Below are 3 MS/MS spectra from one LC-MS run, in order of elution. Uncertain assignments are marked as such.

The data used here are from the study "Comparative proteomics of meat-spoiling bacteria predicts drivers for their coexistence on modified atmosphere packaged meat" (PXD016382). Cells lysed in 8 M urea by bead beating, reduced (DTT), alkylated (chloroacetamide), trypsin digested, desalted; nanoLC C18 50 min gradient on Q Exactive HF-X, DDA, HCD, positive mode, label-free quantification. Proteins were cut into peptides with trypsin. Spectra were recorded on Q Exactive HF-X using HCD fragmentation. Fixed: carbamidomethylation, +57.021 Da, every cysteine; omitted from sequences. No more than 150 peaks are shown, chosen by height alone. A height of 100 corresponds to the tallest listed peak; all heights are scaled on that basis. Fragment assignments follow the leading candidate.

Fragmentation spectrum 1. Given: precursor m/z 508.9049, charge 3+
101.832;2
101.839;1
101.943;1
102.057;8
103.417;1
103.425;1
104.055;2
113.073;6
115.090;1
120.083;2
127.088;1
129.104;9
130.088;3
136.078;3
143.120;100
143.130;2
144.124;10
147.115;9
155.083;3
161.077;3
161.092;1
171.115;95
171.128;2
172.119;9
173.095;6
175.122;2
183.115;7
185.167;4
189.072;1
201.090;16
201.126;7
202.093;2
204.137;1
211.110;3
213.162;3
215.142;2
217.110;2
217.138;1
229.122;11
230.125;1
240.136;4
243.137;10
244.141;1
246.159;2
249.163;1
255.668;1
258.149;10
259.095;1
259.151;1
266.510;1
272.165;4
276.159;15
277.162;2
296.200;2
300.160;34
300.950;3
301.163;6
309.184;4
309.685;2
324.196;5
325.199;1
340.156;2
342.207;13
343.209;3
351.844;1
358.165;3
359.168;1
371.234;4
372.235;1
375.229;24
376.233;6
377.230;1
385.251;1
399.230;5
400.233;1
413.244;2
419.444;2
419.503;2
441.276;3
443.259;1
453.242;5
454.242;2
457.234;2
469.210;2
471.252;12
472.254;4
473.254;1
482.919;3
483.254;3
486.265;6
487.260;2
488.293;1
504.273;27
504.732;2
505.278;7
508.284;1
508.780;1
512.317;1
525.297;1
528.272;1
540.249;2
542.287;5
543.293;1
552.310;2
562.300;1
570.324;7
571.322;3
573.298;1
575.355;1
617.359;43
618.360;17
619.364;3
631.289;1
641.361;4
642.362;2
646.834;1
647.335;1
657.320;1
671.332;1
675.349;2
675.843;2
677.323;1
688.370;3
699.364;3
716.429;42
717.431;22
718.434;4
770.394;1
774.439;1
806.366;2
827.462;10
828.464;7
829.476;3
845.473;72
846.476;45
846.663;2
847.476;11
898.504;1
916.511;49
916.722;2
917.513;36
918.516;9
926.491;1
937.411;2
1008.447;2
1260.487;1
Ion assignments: 175.122 y1 +R, 562.300 y5, 677.323 y6 +N[Deamidated], 806.366 y7 +E, 937.411 y8 +M, 469.210 y8 2+, 1008.447 y9 +A, 504.732 y9 2+, 540.249 y10 2+ +A, 189.072 b2 +GM, 400.233 y3-H2O, 487.260 y4-H2O, 631.289 y12-H2O 2+, 161.077 a2, 102.057 E immonium, 104.055 M immonium
Leading candidate: GMGSLAAMEN[Deamidated]GSKDR
Conf.: about even

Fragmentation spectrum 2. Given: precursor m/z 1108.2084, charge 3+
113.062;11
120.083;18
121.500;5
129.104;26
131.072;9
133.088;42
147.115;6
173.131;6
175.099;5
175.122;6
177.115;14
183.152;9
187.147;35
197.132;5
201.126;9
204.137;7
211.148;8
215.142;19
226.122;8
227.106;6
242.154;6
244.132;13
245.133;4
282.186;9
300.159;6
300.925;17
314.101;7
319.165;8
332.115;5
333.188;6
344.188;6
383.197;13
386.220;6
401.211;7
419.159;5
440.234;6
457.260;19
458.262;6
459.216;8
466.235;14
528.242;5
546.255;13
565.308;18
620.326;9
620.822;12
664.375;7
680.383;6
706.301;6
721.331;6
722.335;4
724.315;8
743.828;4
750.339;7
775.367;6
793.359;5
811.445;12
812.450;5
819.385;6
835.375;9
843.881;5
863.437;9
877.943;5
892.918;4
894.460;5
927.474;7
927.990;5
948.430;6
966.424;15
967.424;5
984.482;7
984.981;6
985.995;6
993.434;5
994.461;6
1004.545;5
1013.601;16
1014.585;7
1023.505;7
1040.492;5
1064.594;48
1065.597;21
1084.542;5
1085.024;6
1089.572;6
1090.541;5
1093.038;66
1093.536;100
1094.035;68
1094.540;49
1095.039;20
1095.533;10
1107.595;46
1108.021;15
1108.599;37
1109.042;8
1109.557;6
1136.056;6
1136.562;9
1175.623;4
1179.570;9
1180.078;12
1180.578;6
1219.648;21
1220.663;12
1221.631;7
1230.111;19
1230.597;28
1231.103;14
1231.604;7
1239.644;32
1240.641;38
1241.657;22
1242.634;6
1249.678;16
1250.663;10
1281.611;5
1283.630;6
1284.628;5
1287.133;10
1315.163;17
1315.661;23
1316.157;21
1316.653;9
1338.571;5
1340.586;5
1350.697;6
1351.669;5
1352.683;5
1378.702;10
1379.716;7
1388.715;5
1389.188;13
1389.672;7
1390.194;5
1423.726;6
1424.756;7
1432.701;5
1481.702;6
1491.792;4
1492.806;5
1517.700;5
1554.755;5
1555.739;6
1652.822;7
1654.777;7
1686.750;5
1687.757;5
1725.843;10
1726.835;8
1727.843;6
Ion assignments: 175.122 y1 +R, 386.220 y3 +PN, 457.260 y4 +A, 1136.562 y21 2+, 1230.597 y23 2+ +TS, 1287.133 y24 2+ +I, 1389.188 y26 2+ +FG, 1432.701 y27 2+ +S, 215.142 b2 +TL, 344.188 b3 +E, 459.216 b4 +D, 546.255 b5 +S, 750.339 b7 +FG, 863.437 b8 +I, 1221.631 b12, 1554.755 b15 +MTT, 440.234 y4-NH3, 994.461 y9-NH3, 819.385 y15-H2O 2+, 1481.702 y28-NH3 2+, 197.132 b2-H2O, 528.242 b5-H2O, 187.147 a2, 120.083 F immonium, 458.262 y4 13C, 1231.103 y23 2+ 13C, 1231.604 y23 2+ 13C2
Leading candidate: TLEDSFGITSGLMTTIHAYTGDQN[Ammonia-loss]TLDAPNR
Conf.: less likely
Other possibilities: TLEDSFGITSGLMTTIHAYTGDQ[Ammonia-loss]NTLDAPNR (less likely)

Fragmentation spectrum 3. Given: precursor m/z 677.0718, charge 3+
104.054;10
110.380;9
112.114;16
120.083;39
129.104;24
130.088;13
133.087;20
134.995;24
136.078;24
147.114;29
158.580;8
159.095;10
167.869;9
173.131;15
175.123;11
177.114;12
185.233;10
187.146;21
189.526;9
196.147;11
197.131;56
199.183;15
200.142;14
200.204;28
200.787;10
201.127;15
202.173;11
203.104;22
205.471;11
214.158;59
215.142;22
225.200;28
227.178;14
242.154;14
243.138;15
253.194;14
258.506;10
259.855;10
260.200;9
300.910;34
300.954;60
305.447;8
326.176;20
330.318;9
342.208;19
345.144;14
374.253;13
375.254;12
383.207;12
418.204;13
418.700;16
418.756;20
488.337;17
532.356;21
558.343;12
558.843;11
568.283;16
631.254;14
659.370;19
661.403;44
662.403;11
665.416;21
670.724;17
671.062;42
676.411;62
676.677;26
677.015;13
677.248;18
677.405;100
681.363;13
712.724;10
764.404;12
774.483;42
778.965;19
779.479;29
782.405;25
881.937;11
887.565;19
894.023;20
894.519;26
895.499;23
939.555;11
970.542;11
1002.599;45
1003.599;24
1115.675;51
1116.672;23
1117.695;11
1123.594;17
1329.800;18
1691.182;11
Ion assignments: 147.114 y1 +K, 532.356 y5, 661.403 y6 +E, 774.483 y7 +L, 887.565 y8 +L, 1002.599 y9 +D, 1115.675 y10 +L, 558.343 y10 2+, 1329.800 y12 +TI, 665.416 y12 2+, 778.965 y14 2+ +NL, 894.023 y16 2+ +TE, 242.154 b2 +QI, 129.104 y1-H2O, 130.088 y1-NH3, 326.176 b3-NH3, 568.283 b5-H2O, 681.363 b6-H2O, 782.405 b7-H2O, 895.499 b8-H2O, 1123.594 b10-H2O, 214.158 a2, 670.724 parent-H2O 3+, 671.062 parent-NH3 3+, 342.208 int(ILD), 345.144 int(TEN), 558.843 y10 2+ 13C, 662.403 y6 13C, 894.519 y16 2+ 13C, 1003.599 y9 13C, 1116.672 y10 13C
Leading candidate: QITENLTILDLLESGLKK isolated at M+1
Conf.: almost certain
Calculated monoisotopic mass: 2027.1514 Da
Backbone bonds with an ion: 10 of 17